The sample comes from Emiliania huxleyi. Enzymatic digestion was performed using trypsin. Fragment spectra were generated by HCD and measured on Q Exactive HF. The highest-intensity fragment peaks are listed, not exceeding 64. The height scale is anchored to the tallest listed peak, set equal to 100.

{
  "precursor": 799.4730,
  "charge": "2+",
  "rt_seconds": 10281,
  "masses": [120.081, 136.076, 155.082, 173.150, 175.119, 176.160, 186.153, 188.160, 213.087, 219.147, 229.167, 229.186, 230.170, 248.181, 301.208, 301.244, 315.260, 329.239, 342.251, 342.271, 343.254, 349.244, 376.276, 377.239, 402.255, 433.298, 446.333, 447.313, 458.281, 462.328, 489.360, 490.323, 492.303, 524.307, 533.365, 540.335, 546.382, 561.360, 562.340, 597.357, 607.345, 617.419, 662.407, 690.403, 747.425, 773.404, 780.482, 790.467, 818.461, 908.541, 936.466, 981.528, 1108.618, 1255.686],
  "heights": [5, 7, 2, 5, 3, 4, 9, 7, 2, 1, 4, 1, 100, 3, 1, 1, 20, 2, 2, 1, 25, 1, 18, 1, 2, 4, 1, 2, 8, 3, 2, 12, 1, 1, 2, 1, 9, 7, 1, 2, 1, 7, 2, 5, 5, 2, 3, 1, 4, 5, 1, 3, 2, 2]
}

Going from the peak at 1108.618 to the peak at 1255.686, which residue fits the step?
Difference 147.068, in line with phenylalanine (F) (residue mass 147.068).

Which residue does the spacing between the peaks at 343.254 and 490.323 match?
A residue mass of 147.068, that of phenylalanine (F), matches the observed gap of 147.069.

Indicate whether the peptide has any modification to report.
Yes, the peptide bears a TMT 6/10/11-plex tag on the N-terminus and a TMT 6/10/11-plex tag on K11.

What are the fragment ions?
y1+ at 376.28 | y2+ at 489.36 | y3+ at 546.38 | y4+ at 617.42 | y5+ at 780.48 | y7+ at 908.54 | y9+ at 1108.62 | y10+ at 1255.69 | b1+ at 343.25 | b2+ at 490.32 | b3+ at 561.36 | b4+ at 690.40 | b5+ at 747.43 | b6+ at 818.46 | b7+ at 981.53 | a1+ at 315.26 | a2+ at 462.33 | a3+ at 533.37 | a4+ at 662.41 | precursor-H2O++ at 790.47 | imm F at 120.08 | imm Y at 136.08 | whole tag at 230.17

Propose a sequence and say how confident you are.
{"(+229.16)-IFAEGAYAGLK(+229.16)": "99%"}